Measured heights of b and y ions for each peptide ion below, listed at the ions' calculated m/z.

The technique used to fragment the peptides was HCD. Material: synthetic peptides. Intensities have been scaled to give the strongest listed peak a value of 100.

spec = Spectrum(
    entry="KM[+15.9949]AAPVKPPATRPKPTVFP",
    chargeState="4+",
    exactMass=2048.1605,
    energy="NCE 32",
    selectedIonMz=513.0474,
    mzs=[116.071, 614.333, 263.139, 418.212, 420.244, 742.428, 654.377, 645.373, 596.350, 557.324, 605.851, 276.138, 468.770, 563.327, 347.175, 515.265, 497.294, 544.659, 436.587, 422.245, 258.136, 632.863, 745.437, 718.425, 371.718, 463.255],
    intensities=[100, 26, 24, 16, 14, 13, 13, 10, 8, 4, 4, 3, 3, 3, 2, 2, 1, 1, 1, 1, 1, 1, 1, 1, 1, 1],
    label=["y1", "b6", "y2", "b4", "b8^2", "b7", "y12^2", "b18^3", "b17^3", "y10^2", "y11^2", "b2", "b9^2", "b16^3", "b3", "b5", "b14^3", "y15^3", "y12^3", "b12^3", "b5^2", "b12^2", "b14^2", "y13^2", "b7^2", "y4"]
)

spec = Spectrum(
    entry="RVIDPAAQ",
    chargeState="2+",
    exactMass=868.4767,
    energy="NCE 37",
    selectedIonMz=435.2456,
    mzs=[484.288, 147.076, 652.378, 581.341, 723.415, 218.114, 291.174, 369.261, 256.177],
    intensities=[100, 41, 32, 14, 13, 9, 5, 4, 2],
    label=["b4", "y1", "b6", "b5", "b7", "y2", "b5^2", "b3", "b2"]
)

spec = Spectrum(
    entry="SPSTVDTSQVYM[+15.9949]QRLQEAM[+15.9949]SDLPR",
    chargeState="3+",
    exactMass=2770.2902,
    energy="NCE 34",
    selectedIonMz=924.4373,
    mzs=[385.256, 185.092, 175.119, 885.419, 272.124, 272.172, 1150.536, 373.172, 934.953, 734.350, 730.370, 1092.999, 1093.022, 472.240, 1200.070, 1294.110, 666.340, 587.267],
    intensities=[100, 58, 21, 21, 20, 19, 16, 15, 14, 12, 11, 11, 11, 10, 8, 7, 6, 5],
    label=["y3", "b2", "y1", "y14^2", "b3", "y2", "y19^2", "b4", "y15^2", "y6", "y12^2", "b19^2", "y18^2", "b5", "y20^2", "y22^2", "y11^2", "b6"]
)

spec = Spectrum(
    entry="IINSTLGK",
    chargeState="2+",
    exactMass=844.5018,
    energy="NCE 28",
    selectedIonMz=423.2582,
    mzs=[619.341, 732.425, 227.175, 505.298, 317.218, 147.113, 204.134, 418.266, 366.716, 341.218],
    intensities=[100, 26, 18, 9, 5, 5, 5, 3, 3, 2],
    label=["y6", "y7", "b2", "y5", "y3", "y1", "y2", "y4", "y7^2", "b3"]
)